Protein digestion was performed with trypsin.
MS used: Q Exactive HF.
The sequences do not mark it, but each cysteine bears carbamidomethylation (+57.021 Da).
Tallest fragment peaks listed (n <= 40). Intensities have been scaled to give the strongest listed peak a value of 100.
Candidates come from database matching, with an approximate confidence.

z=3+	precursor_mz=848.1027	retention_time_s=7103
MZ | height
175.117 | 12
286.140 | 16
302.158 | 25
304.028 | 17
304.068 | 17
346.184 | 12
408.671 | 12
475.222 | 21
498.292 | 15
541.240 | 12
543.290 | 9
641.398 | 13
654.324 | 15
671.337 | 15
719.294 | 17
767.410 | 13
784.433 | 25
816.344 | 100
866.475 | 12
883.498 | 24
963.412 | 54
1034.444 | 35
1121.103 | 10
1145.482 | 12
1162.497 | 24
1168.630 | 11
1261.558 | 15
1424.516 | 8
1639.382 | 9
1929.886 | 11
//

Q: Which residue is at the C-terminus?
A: R, that is, arginine.

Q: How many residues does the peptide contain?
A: It contains 23 residues.

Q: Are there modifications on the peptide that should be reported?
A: Nope.

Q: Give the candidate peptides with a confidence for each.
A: QNPAFIIVLGDLVQAFPEDEGNR
Confidence: very strong

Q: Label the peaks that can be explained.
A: {"y1": 175.117, "int. LGD": 286.140, "y3": 346.184, "y7++": 408.671, "y4": 475.222, "b5-NH3": 541.240, "int. PAFIIV": 641.398, "b6-NH3": 654.324, "b6": 671.337, "y6": 719.294, "b7-NH3": 767.410, "b7": 784.433, "y7": 816.344, "b8-NH3": 866.475, "b8": 883.498, "y8": 963.412, "y9": 1034.444, "y10-NH3": 1145.482, "y10": 1162.497, "b11": 1168.630, "y11": 1261.558}

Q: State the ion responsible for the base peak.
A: The peak at m/z 816.344 is y7: the last 7 residues (PEDEGNR), charge 1+.

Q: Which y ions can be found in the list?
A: y1, y3, y4, y6, y7, y8, y9, y10 and y11.

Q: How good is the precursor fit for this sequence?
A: Calculated m/z: 848.1027; error: 0.0 ppm.